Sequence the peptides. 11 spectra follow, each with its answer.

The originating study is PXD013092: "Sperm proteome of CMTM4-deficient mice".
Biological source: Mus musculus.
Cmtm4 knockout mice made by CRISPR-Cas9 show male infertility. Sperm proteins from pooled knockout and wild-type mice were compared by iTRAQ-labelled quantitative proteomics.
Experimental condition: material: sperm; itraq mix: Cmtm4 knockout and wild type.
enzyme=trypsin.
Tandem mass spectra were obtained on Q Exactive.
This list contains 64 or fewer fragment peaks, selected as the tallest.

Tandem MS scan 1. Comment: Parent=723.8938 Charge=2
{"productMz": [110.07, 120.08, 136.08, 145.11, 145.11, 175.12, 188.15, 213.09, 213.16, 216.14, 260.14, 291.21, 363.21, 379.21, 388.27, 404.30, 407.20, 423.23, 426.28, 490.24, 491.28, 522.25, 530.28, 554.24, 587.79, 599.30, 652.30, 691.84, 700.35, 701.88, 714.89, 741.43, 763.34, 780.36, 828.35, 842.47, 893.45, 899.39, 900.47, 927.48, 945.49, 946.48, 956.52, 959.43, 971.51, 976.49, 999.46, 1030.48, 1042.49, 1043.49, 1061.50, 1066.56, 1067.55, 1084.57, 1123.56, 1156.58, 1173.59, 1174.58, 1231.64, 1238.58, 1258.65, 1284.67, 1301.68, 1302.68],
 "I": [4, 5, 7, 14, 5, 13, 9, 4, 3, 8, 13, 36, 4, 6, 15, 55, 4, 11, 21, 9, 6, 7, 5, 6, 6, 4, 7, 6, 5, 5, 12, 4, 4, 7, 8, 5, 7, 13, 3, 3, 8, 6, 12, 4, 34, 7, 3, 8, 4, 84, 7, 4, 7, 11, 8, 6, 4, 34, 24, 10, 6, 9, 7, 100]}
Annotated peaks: 1043.49 = b8, 404.30 = y2, 291.21 = y1, 1231.64 = y9, 145.11 = tag ion, 956.52 = y7, 714.89 = p-H2O++, 1084.57 = y8, 188.15 = a1, 216.14 = b1, 1067.55 = y8-NH3, 491.28 = b3, 1156.58 = b9, 120.08 = F immonium, 842.47 = y6, 363.21 = b2, 741.43 = y5, 1066.56 = y8-H2O
Best match: (itraq4)-AFQNTLSDLK(itraq4) + a sodium ion in place of a proton (+21.982 Da) (site open), 0.90

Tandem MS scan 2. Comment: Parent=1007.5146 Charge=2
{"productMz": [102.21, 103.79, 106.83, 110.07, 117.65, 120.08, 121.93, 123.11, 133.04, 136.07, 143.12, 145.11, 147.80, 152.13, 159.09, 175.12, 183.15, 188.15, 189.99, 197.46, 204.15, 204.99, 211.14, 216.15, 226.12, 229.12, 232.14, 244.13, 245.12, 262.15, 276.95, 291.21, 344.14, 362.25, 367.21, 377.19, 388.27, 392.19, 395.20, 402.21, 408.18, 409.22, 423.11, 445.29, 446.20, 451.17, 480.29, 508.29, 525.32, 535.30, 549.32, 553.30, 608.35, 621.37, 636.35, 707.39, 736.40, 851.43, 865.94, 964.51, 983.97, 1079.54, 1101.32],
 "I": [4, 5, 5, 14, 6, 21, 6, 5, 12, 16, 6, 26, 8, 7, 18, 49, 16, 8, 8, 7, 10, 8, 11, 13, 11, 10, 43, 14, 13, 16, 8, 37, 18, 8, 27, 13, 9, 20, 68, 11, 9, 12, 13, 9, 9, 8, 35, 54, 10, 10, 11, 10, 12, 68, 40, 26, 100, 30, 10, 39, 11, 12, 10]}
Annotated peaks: 736.40 = y6, 621.37 = y5, 395.20 = b2, 508.29 = b3, 175.12 = y1, 232.14 = b1, 636.35 = b4, 964.51 = y8, 480.29 = a3, 851.43 = y7, 367.21 = a2, 145.11 = tag ion, 707.39 = b5, 120.08 = F immonium, 392.19 = y3-NH3, 344.14 = int(VED), 262.15 = y2, 136.07 = Y immonium, 245.12 = y2-NH3, 377.19 = b2-H2O, 608.35 = a4, 409.22 = y3, 1079.54 = y9, 204.15 = a1, 229.12 = int(VE)
Best match: (itraq4)-SYIQAVEDLN(deam)DLVFSR, 0.98
Formula: C87[13C]3H140N21[15N]O30

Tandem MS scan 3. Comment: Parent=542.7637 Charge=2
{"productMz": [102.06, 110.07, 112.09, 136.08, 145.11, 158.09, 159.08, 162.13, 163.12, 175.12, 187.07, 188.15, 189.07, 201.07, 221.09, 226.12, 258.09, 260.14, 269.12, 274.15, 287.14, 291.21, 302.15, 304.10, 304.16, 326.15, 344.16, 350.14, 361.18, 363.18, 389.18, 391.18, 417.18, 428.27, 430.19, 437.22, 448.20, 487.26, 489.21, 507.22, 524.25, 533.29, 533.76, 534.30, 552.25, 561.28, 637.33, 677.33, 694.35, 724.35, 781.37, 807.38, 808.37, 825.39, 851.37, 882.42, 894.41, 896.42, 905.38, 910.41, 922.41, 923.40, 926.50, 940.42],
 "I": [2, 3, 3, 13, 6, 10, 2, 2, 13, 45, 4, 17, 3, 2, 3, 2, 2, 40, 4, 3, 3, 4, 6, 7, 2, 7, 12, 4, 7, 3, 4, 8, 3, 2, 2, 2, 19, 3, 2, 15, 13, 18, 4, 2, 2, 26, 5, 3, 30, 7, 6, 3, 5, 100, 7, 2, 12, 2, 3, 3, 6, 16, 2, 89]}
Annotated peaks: 825.39 = y7, 175.12 = y1, 260.14 = b1, 694.35 = y6, 561.28 = b4, 448.20 = b3, 533.29 = a4, 507.22 = y4-NH3, 136.08 = Y immonium, 524.25 = y4, 344.16 = y3-NH3, 158.09 = y1-NH3, 391.18 = b2, 361.18 = y3, 724.35 = b5, 781.37 = b6, 145.11 = tag ion, 302.15 = int(MGL), 637.33 = y5, 808.37 = y7-NH3, 187.07 = int(GE), 533.76 = p-H2O++, 350.14 = int(YGE), 910.41 = b7, 112.09 = R-NH3 immonium, 287.14 = y2-NH3, 677.33 = y6-NH3, 363.18 = a2, 221.09 = int(YG), 189.07 = int(MG), 807.38 = y7-H2O, 102.06 = E immonium, 882.42 = a7, 430.19 = b3-H2O, 304.16 = y2, 159.08 = int(GE-CO)
Best match: (itraq4)-N(deam)MGLYGER, 0.99
Formula: C43[13C]3H73N12[15N]O15S

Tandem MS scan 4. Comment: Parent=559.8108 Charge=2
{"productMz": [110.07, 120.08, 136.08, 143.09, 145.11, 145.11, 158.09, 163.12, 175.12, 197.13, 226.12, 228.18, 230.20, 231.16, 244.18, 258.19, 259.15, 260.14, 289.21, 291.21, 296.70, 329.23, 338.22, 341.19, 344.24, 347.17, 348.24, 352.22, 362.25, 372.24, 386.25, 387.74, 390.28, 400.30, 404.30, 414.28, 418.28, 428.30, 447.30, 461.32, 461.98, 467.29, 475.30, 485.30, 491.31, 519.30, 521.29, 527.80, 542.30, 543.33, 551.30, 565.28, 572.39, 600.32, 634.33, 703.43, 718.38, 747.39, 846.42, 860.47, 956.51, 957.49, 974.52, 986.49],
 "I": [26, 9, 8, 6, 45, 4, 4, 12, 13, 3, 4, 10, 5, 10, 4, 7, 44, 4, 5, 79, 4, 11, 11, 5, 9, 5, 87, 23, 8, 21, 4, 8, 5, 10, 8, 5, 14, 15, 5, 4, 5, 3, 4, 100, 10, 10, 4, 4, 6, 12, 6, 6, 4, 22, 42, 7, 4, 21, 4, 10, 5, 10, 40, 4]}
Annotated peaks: 485.30 = y3, 348.24 = y2, 291.21 = y1, 145.11 = tag ion, 259.15 = b1, 634.33 = b4, 110.07 = H immonium, 600.32 = y4, 372.24 = b2, 747.39 = y5, 860.47 = y6, 519.30 = b3, 231.16 = a1, 491.31 = a3, 120.08 = F immonium, 344.24 = a2, 551.30 = p-NH3++, 467.29 = y3-H2O
Best match: (itraq4)-NLFN(deam)HGK(itraq4), 0.99
Formula: C45[13C]6H79N13[15N]2O13

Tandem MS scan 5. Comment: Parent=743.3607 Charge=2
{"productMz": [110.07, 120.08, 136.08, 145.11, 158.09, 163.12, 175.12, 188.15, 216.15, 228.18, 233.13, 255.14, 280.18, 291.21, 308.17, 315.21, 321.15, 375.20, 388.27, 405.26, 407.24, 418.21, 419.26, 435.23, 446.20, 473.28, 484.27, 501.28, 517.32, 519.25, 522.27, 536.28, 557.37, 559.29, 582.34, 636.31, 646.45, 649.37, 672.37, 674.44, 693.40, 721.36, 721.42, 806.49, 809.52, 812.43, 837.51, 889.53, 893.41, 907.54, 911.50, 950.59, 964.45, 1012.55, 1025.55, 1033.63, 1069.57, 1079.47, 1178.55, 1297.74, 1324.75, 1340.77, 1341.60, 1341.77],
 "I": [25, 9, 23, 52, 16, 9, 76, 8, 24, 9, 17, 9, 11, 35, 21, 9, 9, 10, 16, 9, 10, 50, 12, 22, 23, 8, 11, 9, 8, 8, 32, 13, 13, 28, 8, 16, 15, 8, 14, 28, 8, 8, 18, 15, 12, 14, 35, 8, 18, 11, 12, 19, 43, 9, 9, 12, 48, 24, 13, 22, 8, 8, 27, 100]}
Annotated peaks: 175.12 = y1, 145.11 = tag ion, 964.45 = y9, 522.27 = b3, 1079.47 = y10, 136.08 = Y immonium, 308.17 = b1, 893.41 = y8, 636.31 = y5, 158.09 = y1-NH3, 1178.55 = y11, 280.18 = a1, 407.24 = b2, 721.36 = b6
Best match: (itraq4)-YVDAGAETMTQR, 0.99
Formula: C59[13C]3H100N17[15N]O22S

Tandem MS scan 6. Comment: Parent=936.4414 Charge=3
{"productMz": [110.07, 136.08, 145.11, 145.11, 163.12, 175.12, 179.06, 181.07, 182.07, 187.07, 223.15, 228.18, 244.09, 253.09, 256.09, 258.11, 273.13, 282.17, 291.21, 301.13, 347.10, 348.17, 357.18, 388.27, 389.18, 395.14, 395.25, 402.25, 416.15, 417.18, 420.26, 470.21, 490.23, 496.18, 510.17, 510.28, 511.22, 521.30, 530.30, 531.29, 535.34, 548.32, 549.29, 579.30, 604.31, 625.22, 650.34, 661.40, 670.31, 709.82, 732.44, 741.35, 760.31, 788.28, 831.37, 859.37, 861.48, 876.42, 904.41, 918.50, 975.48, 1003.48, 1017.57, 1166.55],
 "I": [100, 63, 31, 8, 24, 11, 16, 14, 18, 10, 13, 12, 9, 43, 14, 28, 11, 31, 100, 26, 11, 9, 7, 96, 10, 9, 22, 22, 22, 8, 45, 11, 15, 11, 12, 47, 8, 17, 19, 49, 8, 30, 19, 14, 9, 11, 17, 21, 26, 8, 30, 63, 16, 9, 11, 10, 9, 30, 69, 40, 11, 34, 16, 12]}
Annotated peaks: 291.21 = y1, 110.07 = H immonium, 904.41 = b6, 136.08 = Y immonium, 741.35 = b5, 531.29 = y3-NH3, 510.28 = b3, 420.26 = y2, 253.09 = int(HN(deam)), 918.50 = y7, 1003.48 = b7, 282.17 = b1, 145.11 = tag ion, 548.32 = y3, 876.42 = a6, 732.44 = y5, 258.11 = int(QE), 670.31 = b4, 301.13 = int(YH), 402.25 = y2-H2O, 395.25 = b2, 416.15 = int(YHN(deam)), 661.40 = y4, 530.30 = y3-H2O, 1017.57 = y8, 510.17 = int(DC(cam)AY), 1166.55 = b8, 347.10 = int(DC(cam)A), 975.48 = a7, 273.13 = int(YH-CO), 496.18 = int(HN(deam)EN), 187.07 = int(GE), 244.09 = int(EN), 395.14 = int(C(cam)AY), 861.48 = y6, 709.82 = b10++, 357.18 = int(VGEA)
Best match: (itraq4)-HIDC(cam)AYVYHN(deam)ENEVGEAIQEK(itraq4), 0.90
Formula: C116[13C]6H183N31[15N]2O41S

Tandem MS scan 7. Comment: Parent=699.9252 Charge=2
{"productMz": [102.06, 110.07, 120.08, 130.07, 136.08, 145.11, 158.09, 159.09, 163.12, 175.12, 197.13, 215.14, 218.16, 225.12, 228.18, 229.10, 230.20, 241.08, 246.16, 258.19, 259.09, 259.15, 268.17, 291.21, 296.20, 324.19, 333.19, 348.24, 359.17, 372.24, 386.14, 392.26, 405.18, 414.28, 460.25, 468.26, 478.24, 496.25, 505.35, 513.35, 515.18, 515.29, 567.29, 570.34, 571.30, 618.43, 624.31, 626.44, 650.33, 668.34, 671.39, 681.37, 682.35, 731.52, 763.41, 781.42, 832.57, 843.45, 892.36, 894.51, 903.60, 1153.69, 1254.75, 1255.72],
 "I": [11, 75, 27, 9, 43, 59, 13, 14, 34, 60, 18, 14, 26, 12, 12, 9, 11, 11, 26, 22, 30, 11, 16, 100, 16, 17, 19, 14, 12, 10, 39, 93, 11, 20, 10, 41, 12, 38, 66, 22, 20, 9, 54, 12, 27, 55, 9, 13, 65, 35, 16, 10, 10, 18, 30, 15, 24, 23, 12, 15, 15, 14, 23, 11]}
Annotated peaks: 291.21 = y1, 392.26 = y2, 505.35 = y3, 650.33 = b5-H2O, 145.11 = tag ion, 618.43 = y4, 567.29 = b4, 136.08 = Y immonium, 468.26 = a3, 496.25 = b3, 668.34 = b5, 763.41 = b6-H2O, 246.16 = b1, 218.16 = a1, 832.57 = y6, 333.19 = b2, 731.52 = y5, 197.13 = int(TI-H2O), 781.42 = b6, 894.51 = b7, 903.60 = y7, 215.14 = int(TI), 1153.69 = y9, 478.24 = b3-H2O
Best match: (itraq4)-TSYATIILTK(itraq4), 0.99
Formula: C59[13C]6H111N13[15N]2O18

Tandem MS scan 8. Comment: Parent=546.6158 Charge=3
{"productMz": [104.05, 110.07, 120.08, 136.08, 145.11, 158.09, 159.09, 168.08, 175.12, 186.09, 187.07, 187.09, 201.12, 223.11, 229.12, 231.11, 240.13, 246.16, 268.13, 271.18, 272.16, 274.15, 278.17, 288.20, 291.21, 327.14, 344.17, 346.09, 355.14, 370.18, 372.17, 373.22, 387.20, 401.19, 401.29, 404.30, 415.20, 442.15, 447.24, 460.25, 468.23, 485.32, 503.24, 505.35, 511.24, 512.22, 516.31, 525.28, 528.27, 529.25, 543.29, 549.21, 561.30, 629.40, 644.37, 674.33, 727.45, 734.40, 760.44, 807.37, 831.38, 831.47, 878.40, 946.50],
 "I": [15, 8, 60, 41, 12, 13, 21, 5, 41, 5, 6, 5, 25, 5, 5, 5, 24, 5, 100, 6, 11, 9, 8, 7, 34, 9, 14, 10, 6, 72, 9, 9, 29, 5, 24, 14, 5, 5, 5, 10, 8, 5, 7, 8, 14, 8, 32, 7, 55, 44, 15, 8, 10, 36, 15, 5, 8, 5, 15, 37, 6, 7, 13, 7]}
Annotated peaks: 175.12 = y1, 807.37 = b6, 629.40 = y5, 516.31 = y4, 401.29 = y3, 543.29 = b4-H2O, 760.44 = y6, 104.05 = M immonium, 878.40 = b7, 158.09 = y1-NH3, 145.11 = tag ion, 561.30 = b4, 460.25 = b3, 274.15 = b1, 373.22 = b2, 288.20 = y2, 831.47 = y7, 946.50 = y8, 271.18 = y2-NH3, 246.16 = a1, 674.33 = b5-H2O
Best match: (itraq4)-EVSTMDAMLDLIR, 0.99
Formula: C66[13C]3H120N17[15N]O23S2

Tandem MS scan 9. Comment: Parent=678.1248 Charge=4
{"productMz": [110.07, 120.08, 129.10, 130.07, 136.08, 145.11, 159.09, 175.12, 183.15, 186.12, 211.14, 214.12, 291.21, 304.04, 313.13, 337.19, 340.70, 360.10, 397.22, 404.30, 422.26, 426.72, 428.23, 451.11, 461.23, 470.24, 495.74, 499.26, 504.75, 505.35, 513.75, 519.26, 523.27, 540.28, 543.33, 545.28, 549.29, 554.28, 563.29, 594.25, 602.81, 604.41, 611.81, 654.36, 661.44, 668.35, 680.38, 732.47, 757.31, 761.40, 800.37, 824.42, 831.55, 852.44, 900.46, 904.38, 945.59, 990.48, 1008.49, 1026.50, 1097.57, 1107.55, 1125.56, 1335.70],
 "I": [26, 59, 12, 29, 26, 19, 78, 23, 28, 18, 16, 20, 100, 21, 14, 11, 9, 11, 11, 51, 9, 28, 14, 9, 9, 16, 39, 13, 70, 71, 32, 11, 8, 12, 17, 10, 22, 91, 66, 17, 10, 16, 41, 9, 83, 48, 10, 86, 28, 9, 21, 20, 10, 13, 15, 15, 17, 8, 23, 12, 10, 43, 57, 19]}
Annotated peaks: 291.21 = y1, 554.28 = b10-H2O++, 732.47 = y6, 661.44 = y5, 159.09 = W immonium, 505.35 = y3, 504.75 = b9-H2O++, 563.29 = b10++, 1125.56 = b10, 404.30 = y2, 668.35 = b12++, 1107.55 = b10-H2O, 611.81 = b11++, 513.75 = b9++, 426.72 = b7++, 183.15 = int(PI-CO), 110.07 = H immonium, 1008.49 = b9-H2O, 824.42 = b15-H2O++, 214.12 = int(VN), 1335.70 = b12, 145.11 = tag ion, 186.12 = int(VN-CO), 543.33 = b4, 945.59 = y8, 211.14 = int(PI), 470.24 = b8++, 604.41 = y4, 852.44 = b7, 1026.50 = b9, 397.22 = int(PIW), 1097.57 = a10, 602.81 = b11-H2O++, 831.55 = y7, 680.38 = b5, 340.70 = b5++, 761.40 = b13++, 461.23 = b8-H2O++
Best match: (itraq4)-VLGEHGDSSVPIWSGVNVAGVTLK(itraq4), 0.99
Formula: C116[13C]6H197N31[15N]2O36

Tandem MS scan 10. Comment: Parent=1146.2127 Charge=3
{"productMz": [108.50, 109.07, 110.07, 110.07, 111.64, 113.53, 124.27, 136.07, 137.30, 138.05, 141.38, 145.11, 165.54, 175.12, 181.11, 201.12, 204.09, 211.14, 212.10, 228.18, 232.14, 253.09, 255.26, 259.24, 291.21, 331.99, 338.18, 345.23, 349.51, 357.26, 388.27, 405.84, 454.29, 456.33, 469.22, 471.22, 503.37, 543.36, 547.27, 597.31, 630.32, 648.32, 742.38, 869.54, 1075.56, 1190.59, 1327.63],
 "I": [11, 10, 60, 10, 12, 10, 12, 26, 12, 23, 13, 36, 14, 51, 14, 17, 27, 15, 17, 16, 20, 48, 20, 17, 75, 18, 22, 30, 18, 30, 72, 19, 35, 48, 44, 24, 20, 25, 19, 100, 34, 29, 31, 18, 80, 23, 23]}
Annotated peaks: 597.31 = b4, 1075.56 = y9, 110.07 = H immonium, 175.12 = y1, 145.11 = tag ion, 454.29 = a3, 742.38 = y6, 345.23 = b2, 136.07 = Y immonium, 1327.63 = y11, 1190.59 = y10, 232.14 = b1, 547.27 = b9++
Best match: (itraq4)-SLHDPDGQVVTYVSEAHEHDGYLYLGSFR picked at isotope +1, 0.85; (itraq4)-SLHDPDGQ(deam)VVTYVSEAHEHDGYLYLGSFR, 0.05
Formula: C151[13C]3H223N40[15N]O49

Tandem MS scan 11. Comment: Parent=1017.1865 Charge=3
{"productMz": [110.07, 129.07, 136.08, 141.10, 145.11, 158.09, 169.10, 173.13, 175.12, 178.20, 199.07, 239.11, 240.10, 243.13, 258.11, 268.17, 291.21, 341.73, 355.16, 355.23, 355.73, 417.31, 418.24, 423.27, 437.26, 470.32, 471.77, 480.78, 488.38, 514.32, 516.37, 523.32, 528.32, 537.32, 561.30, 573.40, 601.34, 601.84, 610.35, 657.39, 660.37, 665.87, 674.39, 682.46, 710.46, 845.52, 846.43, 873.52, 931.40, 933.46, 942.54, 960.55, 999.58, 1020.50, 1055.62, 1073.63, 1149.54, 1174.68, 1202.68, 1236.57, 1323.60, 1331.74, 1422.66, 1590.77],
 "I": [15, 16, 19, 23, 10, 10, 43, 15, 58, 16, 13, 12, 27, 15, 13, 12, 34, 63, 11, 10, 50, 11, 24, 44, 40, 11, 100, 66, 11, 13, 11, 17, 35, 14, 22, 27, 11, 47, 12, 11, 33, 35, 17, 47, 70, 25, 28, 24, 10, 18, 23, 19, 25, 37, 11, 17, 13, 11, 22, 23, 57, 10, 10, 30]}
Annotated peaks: 471.77 = b6-H2O++, 710.46 = b4, 480.78 = b6++, 175.12 = y1, 1323.60 = y13, 355.73 = b4++, 601.84 = b8++, 682.46 = a4, 169.10 = int(PA), 437.26 = b5++, 1020.50 = y10, 528.32 = b7-H2O++, 665.87 = b9++, 660.37 = y6, 1590.77 = y16, 846.43 = y8, 573.40 = b3, 240.10 = int(EQ-H2O), 845.52 = a5, 873.52 = b5, 942.54 = b6-H2O, 141.10 = int(PA-CO), 1236.57 = y12, 1202.68 = b8, 561.30 = y5, 136.08 = Y immonium, 960.55 = b6, 933.46 = y9, 1073.63 = b7, 243.13 = int(LE), 110.07 = H immonium, 537.32 = b7++, 258.11 = int(EQ), 1149.54 = y11, 268.17 = int(PAV), 516.37 = b2, 417.31 = b1, 1174.68 = a8, 488.38 = a2, 1055.62 = b7-H2O, 145.11 = tag ion, 1422.66 = y14, 158.09 = y1-NH3
Best match: (itraq4)-K(itraq4)VGHYSLEQQPAVSSESSGEVGSLER picked at isotope +1, 0.98
Formula: C124[13C]6H210N36[15N]2O46